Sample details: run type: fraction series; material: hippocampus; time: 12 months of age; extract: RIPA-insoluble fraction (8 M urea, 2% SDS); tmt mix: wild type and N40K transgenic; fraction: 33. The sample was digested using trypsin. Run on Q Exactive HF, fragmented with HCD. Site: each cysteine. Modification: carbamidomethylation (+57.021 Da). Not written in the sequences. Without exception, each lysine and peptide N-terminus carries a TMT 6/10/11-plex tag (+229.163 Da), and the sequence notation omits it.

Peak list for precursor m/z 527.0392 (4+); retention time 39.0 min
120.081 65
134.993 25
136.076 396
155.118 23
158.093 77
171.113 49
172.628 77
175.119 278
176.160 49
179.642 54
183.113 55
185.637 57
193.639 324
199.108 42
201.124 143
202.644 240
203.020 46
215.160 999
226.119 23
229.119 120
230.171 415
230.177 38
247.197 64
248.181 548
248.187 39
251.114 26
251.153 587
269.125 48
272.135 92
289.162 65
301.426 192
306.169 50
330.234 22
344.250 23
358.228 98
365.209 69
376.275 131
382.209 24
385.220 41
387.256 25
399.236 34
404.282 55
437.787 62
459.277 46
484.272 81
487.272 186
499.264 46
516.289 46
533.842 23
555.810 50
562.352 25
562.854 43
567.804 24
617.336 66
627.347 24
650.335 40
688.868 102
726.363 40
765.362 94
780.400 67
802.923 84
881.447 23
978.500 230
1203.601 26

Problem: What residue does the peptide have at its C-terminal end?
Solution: Arginine (R).

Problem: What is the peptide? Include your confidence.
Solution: RN[Deamidated]LDIERPTYTNLNR
Match confidence: fairly high, 95%

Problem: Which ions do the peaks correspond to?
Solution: 136.076 immonium Y, 158.093 y1-NH3, 175.119 y1, 193.639 b1^2+, 230.171 intact tag, 251.153 b2^2+, 272.135 y2-NH3, 289.162 y2, 365.209 b4^2+, 385.220 y3-NH3, 399.236 IER internal, 484.272 b2-NH3, 499.264 y4-NH3, 516.289 y4, 555.810 b7-NH3^2+, 567.804 y9^2+, 617.336 y5, 688.868 y11^2+, 780.400 y6, 802.923 y13^2+, 881.447 y7, 978.500 y8

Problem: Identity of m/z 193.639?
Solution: The signal at m/z 193.639 is annotated b1^2+: the first residue (R), charge 2+.

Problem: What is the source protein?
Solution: Tubulin alpha-1A chain (Tuba1a, P68369), residues 215 to 229; the same sequence is also encoded elsewhere (other genes: 7).

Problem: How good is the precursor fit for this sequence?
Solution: The computed m/z is 527.0380; the error is therefore +2.3 ppm.